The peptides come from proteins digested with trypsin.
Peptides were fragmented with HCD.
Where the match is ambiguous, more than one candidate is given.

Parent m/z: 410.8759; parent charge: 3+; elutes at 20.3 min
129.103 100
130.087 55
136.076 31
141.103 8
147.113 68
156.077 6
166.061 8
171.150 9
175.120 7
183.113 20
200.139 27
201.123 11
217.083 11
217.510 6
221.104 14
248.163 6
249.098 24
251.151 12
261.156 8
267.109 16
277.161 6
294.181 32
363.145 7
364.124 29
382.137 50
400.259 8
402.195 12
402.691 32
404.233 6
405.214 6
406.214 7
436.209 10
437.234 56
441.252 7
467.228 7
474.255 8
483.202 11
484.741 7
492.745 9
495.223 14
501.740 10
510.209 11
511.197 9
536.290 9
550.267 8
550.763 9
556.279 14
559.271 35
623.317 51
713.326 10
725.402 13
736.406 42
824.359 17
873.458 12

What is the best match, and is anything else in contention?
LDEHLSNQFK
Estimated confidence: 99%

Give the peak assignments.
{"147.113": "y1", "294.181": "y2", "536.290": "y4", "623.317": "y5", "736.406": "y6", "873.458": "y7", "437.234": "y7++", "559.271": "y9++", "495.223": "b4", "129.103": "y1-H2O", "130.087": "y1-NH3", "404.233": "y3-H2O", "405.214": "y3-NH3", "492.745": "y8-H2O++", "550.267": "y9-H2O++", "550.763": "y9-NH3++", "201.123": "a2", "467.228": "a4", "249.098": "internal EH-H2O", "251.151": "internal HL", "267.109": "internal EH", "364.124": "internal DEH-H2O", "382.137": "internal DEH"}

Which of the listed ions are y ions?
y1, y2, y4, y5, y6, y7 and y9.